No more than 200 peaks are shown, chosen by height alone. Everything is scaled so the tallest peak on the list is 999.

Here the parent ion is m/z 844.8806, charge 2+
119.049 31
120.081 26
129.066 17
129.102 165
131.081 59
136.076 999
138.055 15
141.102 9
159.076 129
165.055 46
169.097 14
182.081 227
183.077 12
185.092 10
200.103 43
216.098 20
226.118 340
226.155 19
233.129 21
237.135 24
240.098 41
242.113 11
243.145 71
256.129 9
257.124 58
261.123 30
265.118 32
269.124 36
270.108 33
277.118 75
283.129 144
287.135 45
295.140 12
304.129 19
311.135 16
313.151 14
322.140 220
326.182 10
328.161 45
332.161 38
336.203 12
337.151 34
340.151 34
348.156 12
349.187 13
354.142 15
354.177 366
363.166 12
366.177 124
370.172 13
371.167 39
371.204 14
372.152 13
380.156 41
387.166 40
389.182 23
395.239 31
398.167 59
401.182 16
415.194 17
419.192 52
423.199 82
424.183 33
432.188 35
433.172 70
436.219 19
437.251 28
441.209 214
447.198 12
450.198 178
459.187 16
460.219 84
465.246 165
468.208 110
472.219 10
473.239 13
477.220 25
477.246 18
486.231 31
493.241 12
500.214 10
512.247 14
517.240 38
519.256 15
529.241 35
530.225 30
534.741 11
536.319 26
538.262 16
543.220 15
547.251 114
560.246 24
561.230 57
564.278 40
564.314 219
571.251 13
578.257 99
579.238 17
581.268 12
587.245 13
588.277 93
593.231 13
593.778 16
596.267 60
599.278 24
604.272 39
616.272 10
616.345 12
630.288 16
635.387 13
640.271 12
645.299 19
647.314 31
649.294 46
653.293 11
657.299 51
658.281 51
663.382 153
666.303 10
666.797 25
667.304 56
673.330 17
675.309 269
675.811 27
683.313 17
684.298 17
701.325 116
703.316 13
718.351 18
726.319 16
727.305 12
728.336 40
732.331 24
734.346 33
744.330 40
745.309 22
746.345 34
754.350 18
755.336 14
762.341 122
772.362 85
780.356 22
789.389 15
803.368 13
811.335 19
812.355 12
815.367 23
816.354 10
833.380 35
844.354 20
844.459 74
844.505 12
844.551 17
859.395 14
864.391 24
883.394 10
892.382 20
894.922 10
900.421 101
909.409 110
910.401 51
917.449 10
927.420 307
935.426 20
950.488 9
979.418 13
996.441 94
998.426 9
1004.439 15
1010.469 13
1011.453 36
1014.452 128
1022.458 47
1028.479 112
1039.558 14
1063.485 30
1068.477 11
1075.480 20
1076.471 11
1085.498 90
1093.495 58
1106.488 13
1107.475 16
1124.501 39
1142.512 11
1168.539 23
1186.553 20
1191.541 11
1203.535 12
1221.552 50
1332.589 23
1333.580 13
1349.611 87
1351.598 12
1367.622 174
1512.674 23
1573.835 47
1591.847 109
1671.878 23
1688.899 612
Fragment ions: 182.081 y1 +Y, 283.129 y2 +T, 340.151 y3 +G, 468.208 y4 +Q, 596.267 y5 +Q, 667.304 y6 +A, 927.420 y8 +PY, 1014.452 y9 +S, 1142.512 y10 +Q, 1367.622 y12 +PQ, 159.076 b2 +SA, 322.140 b3 +Y, 419.192 b4 +P, 547.251 b5 +Q, 675.309 b6 +Q, 762.341 b7 +S, 859.395 b8 +P, 1022.458 b9 +Y, 1093.495 b10 +A, 1221.552 b11 +Q, 1349.611 b12 +Q, 265.118 y2-H2O, 450.198 y4-H2O, 578.257 y5-H2O, 579.238 y5-NH3, 649.294 y6-H2O, 812.355 y7-H2O, 909.409 y8-H2O, 910.401 y8-NH3, 996.441 y9-H2O, 1124.501 y10-H2O, 1512.674 y13-H2O, 304.129 b3-H2O, 401.182 b4-H2O, 529.241 b5-H2O, 530.225 b5-NH3, 657.299 b6-H2O, 658.281 b6-NH3, 744.330 b7-H2O, 745.309 b7-NH3, 1004.439 b9-H2O, 1075.480 b10-H2O, 1203.535 b11-H2O, 1332.589 b12-NH3, 131.081 a2, 519.256 a5, 647.314 a6, 734.346 a7, 185.092 int. SP, 200.103 int. AQ, 216.098 int. QS, 226.118 int. PQ, 233.129 int. YP-CO, 257.124 int. QQ, 261.123 int. YP, 269.124 int. QGT-H2O, 287.135 int. QGT, 295.140 int. QSP-H2O, 313.151 int. QSP, 328.161 int. AQQ, 332.161 int. AYP, 348.156 int. SPY, 354.177 int. PQQ, 363.166 int. YAQ, 389.182 int. YPQ, 415.194 int. QQGT, 441.209 int. PQQS, 460.219 int. AYPQ, 517.240 int. YPQQ, 538.262 int. PQQSP, 588.277 int. PYAQQ, 645.299 int. PYAQQG, 701.325 int. PQQSPY, 136.076 Y immonium, 1333.580 b12-NH3 isotope
Peptide: SAYPQQSPYAQQGTY [almost certain, 99%]
Mods: none
Calculated mass: 1687.7478 Da
Precursor error: -0.7 ppm
Explained intensity: 58%
Bonds covered: 13 of 14
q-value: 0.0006
From protein: Myelin-associated neurite-outgrowth inhibitor (FAM168B, A1KXE4)
Position in protein: 89-103
Organism: Homo sapiens
Observed mass: 1687.747 Da
Order taken from the database: S1-A2

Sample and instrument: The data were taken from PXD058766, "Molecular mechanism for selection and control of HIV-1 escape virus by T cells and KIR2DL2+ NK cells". Organisms in this study: Homo sapiens and Human immunodeficiency virus 1. Sample details: strain: CD4.221-C*12:02; material: B lymphoblastoid cells; treatment: HIV-1 NL4-3 PolV472A infection; genotype: virus Pol V472A mutant; time: 3 days post infection; extract: HLA class I peptides (W6/32 immunoprecipitation); fraction: even fraction pool. No enzymatic digestion preceded the measurement of these peptides. The instrument was Q Exactive HF.